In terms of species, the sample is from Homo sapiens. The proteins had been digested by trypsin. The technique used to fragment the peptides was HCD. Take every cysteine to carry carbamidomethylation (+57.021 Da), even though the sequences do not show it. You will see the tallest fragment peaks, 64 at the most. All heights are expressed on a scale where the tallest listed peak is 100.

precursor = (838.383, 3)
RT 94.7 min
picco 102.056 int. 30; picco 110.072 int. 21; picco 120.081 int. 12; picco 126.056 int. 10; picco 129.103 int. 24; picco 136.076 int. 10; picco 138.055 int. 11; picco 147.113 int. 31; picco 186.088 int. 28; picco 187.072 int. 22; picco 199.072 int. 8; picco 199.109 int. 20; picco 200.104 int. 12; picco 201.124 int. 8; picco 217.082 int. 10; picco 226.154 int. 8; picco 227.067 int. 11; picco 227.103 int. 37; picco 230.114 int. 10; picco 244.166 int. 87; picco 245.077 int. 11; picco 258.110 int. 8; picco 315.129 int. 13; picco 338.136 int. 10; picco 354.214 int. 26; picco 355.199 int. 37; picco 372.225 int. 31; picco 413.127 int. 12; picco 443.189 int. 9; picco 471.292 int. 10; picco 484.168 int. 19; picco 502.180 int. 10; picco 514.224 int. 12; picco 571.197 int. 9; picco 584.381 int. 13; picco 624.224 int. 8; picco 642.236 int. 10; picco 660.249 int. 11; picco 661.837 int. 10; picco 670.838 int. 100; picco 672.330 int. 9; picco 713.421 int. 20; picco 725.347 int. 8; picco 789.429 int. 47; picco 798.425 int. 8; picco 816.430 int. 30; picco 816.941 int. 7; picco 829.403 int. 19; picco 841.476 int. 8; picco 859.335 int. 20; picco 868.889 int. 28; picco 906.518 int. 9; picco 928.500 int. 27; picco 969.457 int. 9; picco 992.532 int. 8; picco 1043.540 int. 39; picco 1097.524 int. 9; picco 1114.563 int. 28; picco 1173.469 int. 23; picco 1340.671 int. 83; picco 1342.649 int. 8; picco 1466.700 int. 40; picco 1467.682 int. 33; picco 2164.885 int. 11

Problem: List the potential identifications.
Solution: EDEGASAAQGQEPEADSQELVQPK (99%)

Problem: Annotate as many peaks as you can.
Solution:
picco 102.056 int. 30 a1; picco 110.072 int. 21 ?; picco 120.081 int. 12 ?; picco 126.056 int. 10 ?; picco 129.103 int. 24 y1-H2O; picco 136.076 int. 10 ?; picco 138.055 int. 11 ?; picco 147.113 int. 31 y1; picco 186.088 int. 28 int QG; picco 187.072 int. 22 int EG; picco 199.072 int. 8 ?; picco 199.109 int. 20 int EP-CO; picco 200.104 int. 12 int AQ; picco 201.124 int. 8 ?; picco 217.082 int. 10 a2; picco 226.154 int. 8 y2-H2O; picco 227.067 int. 11 b2-H2O; picco 227.103 int. 37 int EP; picco 230.114 int. 10 int ASA; picco 244.166 int. 87 y2; picco 245.077 int. 11 b2; picco 258.110 int. 8 int QE; picco 315.129 int. 13 int GQE; picco 338.136 int. 10 ?; picco 354.214 int. 26 y3-H2O; picco 355.199 int. 37 y3-NH3; picco 372.225 int. 31 y3; picco 413.127 int. 12 b4-H2O; picco 443.189 int. 9 int QGQE; picco 471.292 int. 10 y4; picco 484.168 int. 19 b5-H2O; picco 502.180 int. 10 b5; picco 514.224 int. 12 ?; picco 571.197 int. 9 b6-H2O; picco 584.381 int. 13 y5; picco 624.224 int. 8 ?; picco 642.236 int. 10 b7-H2O; picco 660.249 int. 11 b7; picco 661.837 int. 10 y12-H2O²⁺; picco 670.838 int. 100 y12²⁺; picco 672.330 int. 9 ?; picco 713.421 int. 20 y6; picco 725.347 int. 8 ?; picco 789.429 int. 47 ?; picco 798.425 int. 8 ?; picco 816.430 int. 30 ?; picco 816.941 int. 7 ?; picco 829.403 int. 19 ?; picco 841.476 int. 8 y7; picco 859.335 int. 20 b9; picco 868.889 int. 28 ?; picco 906.518 int. 9 ?; picco 928.500 int. 27 y8; picco 969.457 int. 9 ?; picco 992.532 int. 8 ?; picco 1043.540 int. 39 y9; picco 1097.524 int. 9 ?; picco 1114.563 int. 28 y10; picco 1173.469 int. 23 b12; picco 1340.671 int. 83 y12; picco 1342.649 int. 8 ?; picco 1466.700 int. 40 ?; picco 1467.682 int. 33 ?; picco 2164.885 int. 11 ?

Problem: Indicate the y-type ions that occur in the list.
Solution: y1, y2, y3, y4, y5, y6, y7, y8, y9, y10 and y12.

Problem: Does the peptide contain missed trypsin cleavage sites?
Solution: No.

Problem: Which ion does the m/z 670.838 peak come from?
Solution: The peak at m/z 670.838 is the ion y12²⁺, which here means the last 12 residues (PEADSQELVQPK), charge 2+.